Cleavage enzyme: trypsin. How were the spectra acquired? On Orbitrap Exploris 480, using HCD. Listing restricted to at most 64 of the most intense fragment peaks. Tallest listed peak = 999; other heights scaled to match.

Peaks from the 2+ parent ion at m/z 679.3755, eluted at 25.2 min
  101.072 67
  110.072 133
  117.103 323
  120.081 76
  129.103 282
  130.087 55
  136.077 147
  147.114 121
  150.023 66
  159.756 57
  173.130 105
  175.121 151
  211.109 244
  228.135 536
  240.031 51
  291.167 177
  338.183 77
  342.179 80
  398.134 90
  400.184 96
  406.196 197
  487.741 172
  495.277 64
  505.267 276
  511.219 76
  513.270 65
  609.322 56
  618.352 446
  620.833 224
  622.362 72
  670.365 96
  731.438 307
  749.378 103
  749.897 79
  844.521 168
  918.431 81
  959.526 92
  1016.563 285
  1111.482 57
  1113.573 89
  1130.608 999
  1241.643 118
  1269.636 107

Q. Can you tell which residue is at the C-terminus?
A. It is lysine (K).

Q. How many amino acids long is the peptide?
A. 13 amino acid residues.

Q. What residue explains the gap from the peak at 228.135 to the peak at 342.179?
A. The step is 114.044; asparagine (N) has residue mass 114.043 and matches it.

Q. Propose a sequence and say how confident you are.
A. VQNGDLIIVDGSK
Est. probability: 99%

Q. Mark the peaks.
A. 147.114 [y1], 291.167 [y3], 406.196 [y4], 505.267 [y5], 618.352 [y6], 731.438 [y7], 844.521 [y8], 1016.563 [y10], 1130.608 [y11], 228.135 [b2], 342.179 [b3], 129.103 [y1-H2O], 130.087 [y1-NH3], 1113.573 [y11-NH3], 1241.643 [y12-NH3], 620.833 [y12-H2O(2+)], 211.109 [b2-NH3], 670.365 [parent-H2O(2+)], 400.184 [internal NGDL], 101.072 [imm(Q)]

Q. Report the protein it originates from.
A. Phosphoenolpyruvate-protein phosphotransferase (SAMN02745219_02478, A0A1M6J0X3, Desulfofundulus thermosubterraneus), residues 211 to 223.

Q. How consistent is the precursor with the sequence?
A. The m/z calculates to 679.3697, so the error is +8.5 ppm.